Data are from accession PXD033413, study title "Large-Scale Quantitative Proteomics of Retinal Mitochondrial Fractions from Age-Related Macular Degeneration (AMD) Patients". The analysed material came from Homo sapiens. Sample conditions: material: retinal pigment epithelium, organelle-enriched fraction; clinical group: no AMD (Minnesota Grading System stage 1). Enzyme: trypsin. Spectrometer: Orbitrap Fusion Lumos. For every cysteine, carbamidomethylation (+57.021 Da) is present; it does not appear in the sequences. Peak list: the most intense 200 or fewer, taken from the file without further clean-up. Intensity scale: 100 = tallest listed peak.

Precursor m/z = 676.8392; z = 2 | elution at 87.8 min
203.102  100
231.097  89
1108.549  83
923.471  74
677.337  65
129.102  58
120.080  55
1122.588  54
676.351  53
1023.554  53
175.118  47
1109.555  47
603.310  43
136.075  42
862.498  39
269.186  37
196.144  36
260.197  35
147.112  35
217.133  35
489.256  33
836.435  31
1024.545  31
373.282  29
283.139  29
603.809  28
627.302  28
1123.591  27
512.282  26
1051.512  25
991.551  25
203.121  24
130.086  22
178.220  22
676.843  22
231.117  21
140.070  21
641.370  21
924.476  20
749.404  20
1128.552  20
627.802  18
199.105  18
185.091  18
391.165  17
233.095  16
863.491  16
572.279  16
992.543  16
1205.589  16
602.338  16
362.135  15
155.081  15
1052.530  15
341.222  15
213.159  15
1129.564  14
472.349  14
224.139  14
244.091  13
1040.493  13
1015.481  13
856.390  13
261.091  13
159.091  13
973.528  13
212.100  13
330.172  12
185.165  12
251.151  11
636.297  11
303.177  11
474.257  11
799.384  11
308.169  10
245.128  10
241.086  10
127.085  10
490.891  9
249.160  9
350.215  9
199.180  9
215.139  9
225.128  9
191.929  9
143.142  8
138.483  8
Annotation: 1108.549 is y9+; 923.471 is y7+; 120.080 is F immonium; 175.118 is y1+; 1109.555 is y9+ isotope; 603.310 is y10++; 217.133 is a2+; 489.256 is y3+; 836.435 is y6+; 283.139 is internal PGQ; 603.809 is y10++ isotope; 1051.512 is y8+; 924.476 is y7+ isotope; 749.404 is y5+; 1205.589 is y10+; 602.338 is y4+; 159.091 is W immonium; 303.177 is y2+; 245.128 is b2+
Peptide call: FPGQSSFLWQR - very strong, 99%
Modified residues: none
Molecular formula: C64H89N17O16
Calculated mass: 1351.6673 Da
Precursor error: -2.6 ppm
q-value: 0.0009
Protein match: Torsin-1A-interacting protein 2 (TOR1AIP2, Q8NFQ8)
Protein positions: 266-276
Observed mass: 1351.664 Da
Order not shown by the fragments: none